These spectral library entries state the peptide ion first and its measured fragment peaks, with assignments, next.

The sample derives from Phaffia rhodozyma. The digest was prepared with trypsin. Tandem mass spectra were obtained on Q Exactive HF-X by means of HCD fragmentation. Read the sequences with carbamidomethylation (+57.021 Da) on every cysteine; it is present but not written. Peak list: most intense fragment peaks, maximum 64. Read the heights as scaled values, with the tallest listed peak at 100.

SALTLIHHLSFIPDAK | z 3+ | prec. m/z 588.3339
110.071	27	imm. H
120.081	25	imm. F
129.102	37	y1-H2O
130.086	13	y1-NH3
131.082	90	a2
136.076	17	?
145.097	9	?
147.113	28	y1
155.118	9	?
157.134	9	?
159.076	57	b2
159.092	19	?
173.092	11	?
173.129	10	?
175.119	33	?
183.113	13	?
184.073	14	?
187.144	31	LT-CO internal
200.139	93	y2-H2O
201.123	12	y2-NH3
213.087	19	PD internal
215.139	22	LT internal
218.150	100	y2
227.114	15	?
228.134	17	?
251.150	19	IH internal
272.160	18	b3
275.125	11	HH internal
284.124	17	PDA internal
310.212	11	?
345.225	8	?
355.197	14	b4-H2O
373.208	9	b4
412.218	9	y4-H2O
430.229	97	y4
465.282	9	TLIH internal
514.282	12	y9^2+
519.294	9	?
543.312	10	y5
582.811	32	y10^2+
598.334	15	?
602.341	10	?
639.856	8	?
648.333	10	?
695.896	18	y12^2+
715.427	13	?
735.392	10	?
746.419	40	y13^2+
763.361	17	?
777.413	23	y7
802.963	20	y14^2+
804.369	9	?
848.476	15	?
888.423	8	?
890.500	16	y8
891.398	17	?
900.492	9	?
932.486	15	?
949.439	52	?
1001.508	9	?
1004.483	11	?
1027.555	23	y9
1062.608	16	?
1164.619	9	y10
Confidence: 99%

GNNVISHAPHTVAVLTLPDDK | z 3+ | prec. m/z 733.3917
110.072	46	imm. H
120.081	40	?
129.102	49	y1-H2O
130.065	27	?
136.076	52	?
144.544	22	?
147.113	40	y1
159.092	28	?
172.072	44	b2
175.119	42	?
187.144	27	?
201.106	22	?
201.123	30	?
204.134	22	?
256.809	22	?
262.139	47	y2
273.134	76	?
286.115	47	b3
294.902	23	?
294.937	27	?
299.139	27	?
301.129	49	?
317.125	25	?
357.189	22	a4
372.166	37	?
385.183	34	b4
388.160	29	?
414.270	32	?
416.179	21	?
456.175	23	?
474.219	100	y4
487.251	32	?
553.319	38	?
559.287	24	?
564.780	33	b11^2+
574.283	44	?
577.401	22	?
579.068	23	?
585.268	26	?
587.303	22	y5
630.770	32	?
632.820	23	?
645.319	39	?
649.832	38	b13^2+
666.404	26	?
695.347	41	?
797.435	25	b16-H2O^2+
801.444	22	?
815.427	56	?
850.942	23	?
901.878	24	?
903.763	26	?
907.488	29	y17^2+
946.462	32	?
971.536	41	y9
1007.579	44	?
1164.533	25	?
1177.670	22	?
1181.625	23	?
1452.527	24	?
1603.411	33	?
1604.205	23	?
1606.023	22	?
1608.697	23	?
Confidence: 99%

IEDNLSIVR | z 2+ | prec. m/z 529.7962
110.071	4	?
120.081	5	?
129.102	5	?
130.086	2	?
136.076	5	?
143.081	4	?
147.113	4	?
157.133	2	?
158.092	2	y1-NH3
159.077	2	?
159.092	3	?
173.092	5	?
175.119	18	y1
183.113	2	LS-H2O internal
186.087	2	?
191.085	3	?
197.128	4	?
199.180	3	?
200.139	3	?
201.123	3	LS internal
215.139	67	a2
227.175	2	?
230.077	4	DN internal
243.134	31	b2
257.162	3	y2-NH3
274.187	8	y2
286.175	5	?
333.123	2	?
341.109	6	EDN-H2O internal
343.161	2	DNL internal
353.181	3	?
358.161	6	b3
359.119	4	EDN internal
387.271	10	y3
412.182	2	?
427.182	3	?
444.208	2	a4
455.177	3	b4-NH3
472.204	4	b4
474.303	44	y4
502.315	2	?
519.234	3	?
540.267	2	?
547.282	5	?
557.295	2	?
576.336	2	?
587.387	15	y5
613.368	4	?
618.303	4	?
660.367	8	?
675.320	4	?
684.404	2	y6-NH3
689.419	2	?
701.430	30	y6
714.416	3	?
773.449	4	?
787.393	2	?
788.403	2	?
799.430	6	y7-NH3
816.457	100	y7
927.489	8	y8-H2O
928.479	8	y8-NH3
945.500	53	y8
956.470	4	?
Confidence: 99%